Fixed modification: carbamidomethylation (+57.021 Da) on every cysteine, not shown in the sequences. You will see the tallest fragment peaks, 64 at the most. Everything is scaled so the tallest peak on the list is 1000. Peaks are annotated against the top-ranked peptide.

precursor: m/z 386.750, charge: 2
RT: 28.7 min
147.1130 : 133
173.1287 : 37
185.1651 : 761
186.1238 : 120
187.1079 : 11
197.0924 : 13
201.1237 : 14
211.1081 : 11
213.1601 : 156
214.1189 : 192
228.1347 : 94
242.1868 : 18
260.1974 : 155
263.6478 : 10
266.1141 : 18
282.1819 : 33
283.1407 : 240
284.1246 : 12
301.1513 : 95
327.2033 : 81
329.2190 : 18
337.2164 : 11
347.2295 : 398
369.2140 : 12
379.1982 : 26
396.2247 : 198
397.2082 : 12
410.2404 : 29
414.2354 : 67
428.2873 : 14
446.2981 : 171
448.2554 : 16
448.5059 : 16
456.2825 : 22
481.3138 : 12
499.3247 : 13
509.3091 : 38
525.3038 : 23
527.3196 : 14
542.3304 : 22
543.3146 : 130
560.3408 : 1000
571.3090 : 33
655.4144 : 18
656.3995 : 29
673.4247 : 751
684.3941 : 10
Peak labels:
147.1130 y1+ +K
260.1974 y2+ +I
347.2295 y3+ +S
446.2981 y4+ +V
560.3408 y5+ +N
673.4247 y6+ +L
337.2164 y6++
213.1601 b2+ +VL
327.2033 b3+ +N
242.1868 y2-H2O+
329.2190 y3-H2O+
428.2873 y4-H2O+
542.3304 y5-H2O+
543.3146 y5-NH3+
655.4144 y6-H2O+
656.3995 y6-NH3+
185.1651 a2+
173.1287 internal SI-CO
186.1238 internal NV-CO
187.1079 internal VS
201.1237 internal SI
214.1189 internal NV
228.1347 internal LN
283.1407 internal NVS-H2O
301.1513 internal NVS
414.2354 internal LNVS
Proposed sequence: VLNVSIK
Assignment confidence: secure
PTMs: none
Chemical formula: C35H65N9O10
Protein: Fanconi anemia group J protein (BRIP1, Q9BX63)
Precursor neutral mass: 771.485 Da
Order not shown by the fragments: none

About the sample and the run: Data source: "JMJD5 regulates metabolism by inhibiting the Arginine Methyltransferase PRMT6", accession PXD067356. The study's record names Homo sapiens and Mus musculus. Sample conditions: genotype: JMJD5 wild type. The protein sample was treated with trypsin for digestion. The spectra come from Orbitrap Fusion Lumos, and fragmentation was by HCD.